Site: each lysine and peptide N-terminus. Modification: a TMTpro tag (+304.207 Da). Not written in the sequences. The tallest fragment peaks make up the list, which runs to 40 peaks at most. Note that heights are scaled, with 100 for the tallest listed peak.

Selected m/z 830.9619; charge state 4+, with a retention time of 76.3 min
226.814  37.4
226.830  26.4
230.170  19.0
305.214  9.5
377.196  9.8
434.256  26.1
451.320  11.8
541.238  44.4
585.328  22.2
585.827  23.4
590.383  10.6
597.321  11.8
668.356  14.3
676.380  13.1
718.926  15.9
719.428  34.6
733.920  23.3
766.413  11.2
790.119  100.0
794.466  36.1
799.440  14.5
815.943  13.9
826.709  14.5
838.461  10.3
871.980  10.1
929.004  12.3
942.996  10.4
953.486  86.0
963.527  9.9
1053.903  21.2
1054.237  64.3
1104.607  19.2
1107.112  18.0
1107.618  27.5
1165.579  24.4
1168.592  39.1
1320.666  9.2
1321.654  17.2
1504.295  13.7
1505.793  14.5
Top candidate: EYAGIDPDKATDQEIFQAIRK
Confidence in the match: 99%
Mods: only the fixed ones
Formula: C130[13C]21H241N31[15N]6O45
Mass error: -1.5 ppm
Share of listed intensity explained: 44%
Cleavages seen: 10 of 20
From protein: Lysine--tRNA ligase (lysS, Q6MKP9)
Location: 337-357
Measured neutral mass: 3319.818 Da
Interpreted peaks: {"y1": 451.32, "y7^2": 590.38, "y9^2": 718.93, "y13^3": 719.43, "y15^3": 790.12, "b1": 434.26, "b2": 597.32, "b3": 668.36, "b5": 838.46, "b6": 953.49, "b8": 1165.58, "b9^2": 799.44, "b12^2": 943.00, "precursor-NH3^4": 826.71, "precursor^3": 1107.62, "intact tag": 305.21}

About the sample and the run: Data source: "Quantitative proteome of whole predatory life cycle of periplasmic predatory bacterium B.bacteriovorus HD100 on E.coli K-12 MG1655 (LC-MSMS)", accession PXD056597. Source organism: Bdellovibrio bacteriovorus HD100. Sample details: strain: HD100 and K-12 MG1655; material: cell pellet; genotype: wild type; medium: Ca/HEPES buffer. The digestion used trypsin. Tandem mass spectra were obtained on Orbitrap Fusion Lumos.